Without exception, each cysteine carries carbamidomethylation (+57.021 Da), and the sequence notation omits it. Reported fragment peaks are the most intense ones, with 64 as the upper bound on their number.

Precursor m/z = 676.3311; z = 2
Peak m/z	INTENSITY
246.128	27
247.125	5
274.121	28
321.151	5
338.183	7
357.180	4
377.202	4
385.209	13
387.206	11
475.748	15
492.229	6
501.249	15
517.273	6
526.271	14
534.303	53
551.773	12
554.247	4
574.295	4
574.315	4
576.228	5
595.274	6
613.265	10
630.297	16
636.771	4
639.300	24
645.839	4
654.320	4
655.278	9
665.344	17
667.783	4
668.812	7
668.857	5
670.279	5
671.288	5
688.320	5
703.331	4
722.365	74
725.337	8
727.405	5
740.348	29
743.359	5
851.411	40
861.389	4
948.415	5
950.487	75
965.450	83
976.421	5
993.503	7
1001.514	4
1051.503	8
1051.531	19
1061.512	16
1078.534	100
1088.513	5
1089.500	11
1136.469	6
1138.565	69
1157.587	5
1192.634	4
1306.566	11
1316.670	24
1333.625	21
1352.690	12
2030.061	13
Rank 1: CILNEGMPVYR
Match confidence: 99%
Elemental formula: C58H94N16O17S2 | Theoretical neutral mass: 1350.6424 Da | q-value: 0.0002 | Measured neutral mass: 1350.648 Da | Order taken from the database: C1-I2, P8-V9, Y10-R11
Peak identities:
246.128 a_2
274.121 b_2
338.183 y_2
387.206 b_3
501.249 b_4
517.273 y_4-NH3
534.303 y_4
613.265 b_5-NH3
630.297 b_5
665.344 y_5
670.279 b_6-NH3
722.365 y_6
851.411 y_7
948.415 y_8-NH3
965.450 y_8
1061.512 y_9-NH3
1078.534 y_9

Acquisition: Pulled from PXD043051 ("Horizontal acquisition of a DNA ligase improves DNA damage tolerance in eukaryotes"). Sample species: Adineta vaga. Sample conditions: material: whole animal soluble protein extract. Digestion: trypsin. These spectra were measured on timsTOF Pro.